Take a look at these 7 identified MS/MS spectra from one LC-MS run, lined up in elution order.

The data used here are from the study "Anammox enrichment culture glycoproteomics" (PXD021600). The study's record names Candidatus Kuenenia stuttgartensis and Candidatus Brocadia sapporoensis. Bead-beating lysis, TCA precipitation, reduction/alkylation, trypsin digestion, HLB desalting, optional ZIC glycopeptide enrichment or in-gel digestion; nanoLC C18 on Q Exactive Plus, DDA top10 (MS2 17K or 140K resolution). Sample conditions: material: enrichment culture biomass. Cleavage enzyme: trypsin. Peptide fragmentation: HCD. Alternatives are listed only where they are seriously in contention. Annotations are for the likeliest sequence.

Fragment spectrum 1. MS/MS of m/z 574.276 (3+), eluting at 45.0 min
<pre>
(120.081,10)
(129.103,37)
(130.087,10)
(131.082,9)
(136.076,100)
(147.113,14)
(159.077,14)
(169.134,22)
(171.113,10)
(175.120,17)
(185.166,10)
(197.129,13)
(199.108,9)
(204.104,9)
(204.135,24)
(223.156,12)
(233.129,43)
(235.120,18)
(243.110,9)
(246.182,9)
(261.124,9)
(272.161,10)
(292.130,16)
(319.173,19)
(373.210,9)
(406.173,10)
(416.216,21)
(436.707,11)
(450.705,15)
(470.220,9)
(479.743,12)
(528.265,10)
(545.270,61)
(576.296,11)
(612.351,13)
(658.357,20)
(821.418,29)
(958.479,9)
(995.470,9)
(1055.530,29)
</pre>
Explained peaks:
Y immonium: 136.076
y1: 175.120
a2: 233.129
internal-PH: 235.120
b2-H2O: 243.110
b2: 261.124
internal-YQ: 292.130
y3: 319.173
internal-YQN: 406.173
b7^2: 450.705
y8^2: 479.743
y9^2: 528.265
y5: 545.270
y6: 658.357
y7: 821.418
y8: 958.479
y9: 1055.530
Top candidate: PYQNYPHYIPEGSR (firm, 99%)

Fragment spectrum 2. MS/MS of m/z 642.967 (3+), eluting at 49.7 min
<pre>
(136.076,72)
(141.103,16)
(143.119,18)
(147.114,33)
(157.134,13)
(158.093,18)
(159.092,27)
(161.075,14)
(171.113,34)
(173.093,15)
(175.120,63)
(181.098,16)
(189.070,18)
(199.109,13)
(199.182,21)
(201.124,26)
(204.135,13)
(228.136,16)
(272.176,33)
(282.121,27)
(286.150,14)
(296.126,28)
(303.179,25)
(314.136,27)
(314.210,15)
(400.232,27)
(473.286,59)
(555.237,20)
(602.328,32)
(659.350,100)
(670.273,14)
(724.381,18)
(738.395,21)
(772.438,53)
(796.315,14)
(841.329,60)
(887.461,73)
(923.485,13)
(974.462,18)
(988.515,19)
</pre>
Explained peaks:
internal-LG-CO: 143.119
y1-NH3: 158.093
internal-LG: 171.113
y1: 175.120
internal-PT-H2O: 181.098
internal-PT: 199.109
internal-GLG: 228.136
y3-NH3: 286.150
internal-PTD-H2O: 296.126
y3: 303.179
internal-PTD: 314.136
y5: 473.286
b5: 555.237
y6: 602.328
y7: 659.350
y8: 772.438
b8: 841.329
y9: 887.461
y10: 988.515
Top candidate: TC(cam)HGVDGNPTDLGEGLGAR picked at isotope +1 (firm, 99%)

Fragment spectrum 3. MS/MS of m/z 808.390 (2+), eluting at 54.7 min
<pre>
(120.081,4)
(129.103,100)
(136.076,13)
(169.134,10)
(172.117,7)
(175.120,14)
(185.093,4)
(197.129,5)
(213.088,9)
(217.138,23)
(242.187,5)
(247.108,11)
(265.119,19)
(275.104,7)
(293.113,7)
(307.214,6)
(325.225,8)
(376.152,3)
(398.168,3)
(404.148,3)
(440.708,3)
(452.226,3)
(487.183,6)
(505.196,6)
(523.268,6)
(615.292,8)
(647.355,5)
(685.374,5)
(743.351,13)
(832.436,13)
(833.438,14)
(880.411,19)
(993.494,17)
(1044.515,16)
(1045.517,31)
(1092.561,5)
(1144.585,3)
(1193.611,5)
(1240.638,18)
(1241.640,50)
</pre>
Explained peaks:
Y immonium: 136.076
y1: 175.120
a2: 265.119
b2-H2O: 275.104
b2: 293.113
b3-H2O: 404.148
y6^2: 440.708
y3: 452.226
b4-H2O: 505.196
y4: 615.292
y5: 743.351
y6: 880.411
y7: 993.494
y8: 1092.561
y9: 1193.611
Top candidate: EYETVLHQYYNR picked at isotope +1 (firm, 99%)

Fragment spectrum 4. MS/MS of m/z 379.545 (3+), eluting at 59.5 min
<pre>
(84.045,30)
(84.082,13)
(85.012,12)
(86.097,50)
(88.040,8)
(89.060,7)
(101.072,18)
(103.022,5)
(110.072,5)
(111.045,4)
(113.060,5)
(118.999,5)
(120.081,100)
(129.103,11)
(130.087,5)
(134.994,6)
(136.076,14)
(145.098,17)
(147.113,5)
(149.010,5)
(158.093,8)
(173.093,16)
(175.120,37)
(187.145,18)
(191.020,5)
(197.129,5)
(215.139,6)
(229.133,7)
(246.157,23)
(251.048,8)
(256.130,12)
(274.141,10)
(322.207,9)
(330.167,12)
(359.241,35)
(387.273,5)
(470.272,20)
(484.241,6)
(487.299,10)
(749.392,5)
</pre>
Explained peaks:
Q-NH3 immonium: 84.045
L/I immonium: 86.097
D immonium: 88.040
Q immonium: 101.072
F immonium: 120.081
a2: 145.098
y1-NH3: 158.093
b2: 173.093
y1: 175.120
internal-TI-CO: 187.145
internal-TI-H2O: 197.129
internal-TI: 215.139
y2-NH3: 229.133
y2: 246.157
b3-H2O: 256.130
b3: 274.141
internal-TID: 330.167
y3: 359.241
y4-NH3: 470.272
b5-H2O: 484.241
y4: 487.299
y6: 749.392
Top candidate: TATIDFQLAR picked at isotope +1 (firm, 99%)

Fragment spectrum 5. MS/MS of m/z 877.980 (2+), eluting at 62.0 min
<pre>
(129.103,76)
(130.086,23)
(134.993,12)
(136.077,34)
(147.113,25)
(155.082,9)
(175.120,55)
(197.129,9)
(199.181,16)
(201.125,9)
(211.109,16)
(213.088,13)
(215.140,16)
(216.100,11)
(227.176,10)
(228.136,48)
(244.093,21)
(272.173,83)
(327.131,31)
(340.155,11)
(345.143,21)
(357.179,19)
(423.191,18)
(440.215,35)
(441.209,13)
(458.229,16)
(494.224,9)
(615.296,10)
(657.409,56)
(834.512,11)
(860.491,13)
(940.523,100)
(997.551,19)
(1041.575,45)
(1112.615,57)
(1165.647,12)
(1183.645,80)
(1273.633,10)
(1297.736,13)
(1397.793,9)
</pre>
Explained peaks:
y1: 175.120
internal-TI-H2O: 197.129
b2-NH3: 211.109
internal-TI: 215.140
internal-NE-CO: 216.100
b2: 228.136
internal-NE: 244.093
internal-NET-H2O: 327.131
b3-NH3: 340.155
internal-NET: 345.143
b3: 357.179
b4-H2O: 440.215
b4: 458.229
y6: 657.409
y9: 940.523
y10: 1041.575
y11: 1112.615
y12-H2O: 1165.647
y12: 1183.645
y14: 1397.793
Top candidate: LNETIAATPADQAALVR picked at isotope +1 (firm, 99%)

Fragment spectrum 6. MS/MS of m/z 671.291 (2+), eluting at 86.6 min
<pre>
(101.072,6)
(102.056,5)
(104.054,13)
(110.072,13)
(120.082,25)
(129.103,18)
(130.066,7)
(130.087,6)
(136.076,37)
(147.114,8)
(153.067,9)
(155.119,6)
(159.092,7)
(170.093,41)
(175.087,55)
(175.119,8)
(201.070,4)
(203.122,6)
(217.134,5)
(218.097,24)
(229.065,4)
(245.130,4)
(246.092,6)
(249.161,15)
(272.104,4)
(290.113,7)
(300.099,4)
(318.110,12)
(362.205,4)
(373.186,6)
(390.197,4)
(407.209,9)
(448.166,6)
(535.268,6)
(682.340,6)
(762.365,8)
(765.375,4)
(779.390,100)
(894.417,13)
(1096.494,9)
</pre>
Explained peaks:
Q immonium: 101.072
M immonium: 104.054
F immonium: 120.082
W immonium: 159.092
internal-PF-CO: 217.134
a2: 218.097
b2-NH3: 229.065
internal-PF: 245.130
b2: 246.092
internal-W(ox)D-CO: 290.113
internal-W(ox)D: 318.110
internal-PFQ: 373.186
y6^2: 390.197
y3: 407.209
b3: 448.166
y4: 535.268
y5: 682.340
y6-NH3: 762.365
y6: 779.390
y7: 894.417
y8: 1096.494
Top candidate: NMW(ox)DPFQSMR(me) (good, 90%)

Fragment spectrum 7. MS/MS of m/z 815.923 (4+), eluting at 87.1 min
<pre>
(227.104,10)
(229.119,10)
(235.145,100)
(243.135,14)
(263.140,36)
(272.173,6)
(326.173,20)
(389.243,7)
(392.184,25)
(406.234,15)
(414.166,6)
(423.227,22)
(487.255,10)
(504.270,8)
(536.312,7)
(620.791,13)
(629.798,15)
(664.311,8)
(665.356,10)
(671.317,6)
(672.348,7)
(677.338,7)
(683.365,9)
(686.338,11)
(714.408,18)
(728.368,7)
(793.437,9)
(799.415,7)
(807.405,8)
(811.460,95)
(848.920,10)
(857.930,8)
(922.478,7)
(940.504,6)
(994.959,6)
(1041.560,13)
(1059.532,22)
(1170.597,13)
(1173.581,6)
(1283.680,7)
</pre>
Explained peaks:
internal-EP: 227.104
internal-VE: 229.119
a2: 235.145
internal-EI: 243.135
b2: 263.140
internal-PLD: 326.173
y3: 389.243
b3: 392.184
y7^2: 406.234
internal-PGGSD: 414.166
internal-PPLD: 423.227
b4-H2O: 487.255
y4: 504.270
internal-PPLDL: 536.312
internal-PPLDLE: 665.356
y6: 714.408
y7: 811.460
y8: 940.504
y9: 1041.560
y10: 1170.597
y11: 1283.680
Top candidate: YVEITPGGSDHIIEHGGTLIETEPPLDLEK picked at isotope +1 (good, 90%)